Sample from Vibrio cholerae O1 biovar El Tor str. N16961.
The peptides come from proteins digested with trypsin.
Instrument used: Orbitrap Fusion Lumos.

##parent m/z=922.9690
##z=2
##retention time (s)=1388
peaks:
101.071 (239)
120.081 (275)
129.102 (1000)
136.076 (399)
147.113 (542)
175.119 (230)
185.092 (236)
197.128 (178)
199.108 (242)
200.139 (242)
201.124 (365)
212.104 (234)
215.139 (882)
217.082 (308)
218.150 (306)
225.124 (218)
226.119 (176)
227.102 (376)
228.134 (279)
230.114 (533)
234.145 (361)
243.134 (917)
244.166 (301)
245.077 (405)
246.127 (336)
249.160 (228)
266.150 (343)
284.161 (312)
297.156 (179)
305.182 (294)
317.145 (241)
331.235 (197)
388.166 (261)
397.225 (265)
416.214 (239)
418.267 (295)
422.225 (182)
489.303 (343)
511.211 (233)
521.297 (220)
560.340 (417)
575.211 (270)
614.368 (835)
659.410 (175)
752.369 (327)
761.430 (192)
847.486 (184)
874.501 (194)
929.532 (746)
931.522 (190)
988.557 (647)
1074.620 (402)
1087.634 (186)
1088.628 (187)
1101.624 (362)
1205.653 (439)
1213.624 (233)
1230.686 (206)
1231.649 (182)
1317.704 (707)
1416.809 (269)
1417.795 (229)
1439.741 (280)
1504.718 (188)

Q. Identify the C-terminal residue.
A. Lysine (K)

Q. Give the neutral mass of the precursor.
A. 1843.923 Da, obtained as 2 × (m/z − 1.00728).

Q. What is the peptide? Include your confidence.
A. ELVPESNM[+15.9949]PAFPWLAK
Est. probability: 99%

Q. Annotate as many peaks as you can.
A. 129.102 (y(1)-H2O) | 243.134 (b(2)) | 215.139 (a(2)) | 614.368 (y(5)) | 929.532 (y(8)) | 147.113 (y(1)) | 201.124 (y(2)-NH3) | 752.369 (y(13)++) | 218.150 (y(2)) | 1439.741 (y(13)-CH4SO) | 120.081 (imm F) | 575.211 (PESNM[+15.9949] internal) | 397.225 (PWL internal) | 200.139 (y(2)-H2O) | 225.124 (b(2)-H2O) | 331.235 (y(3)) | 761.430 (y(6))

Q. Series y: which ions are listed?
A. y1, y2, y3, y5, y6, y8 and y13.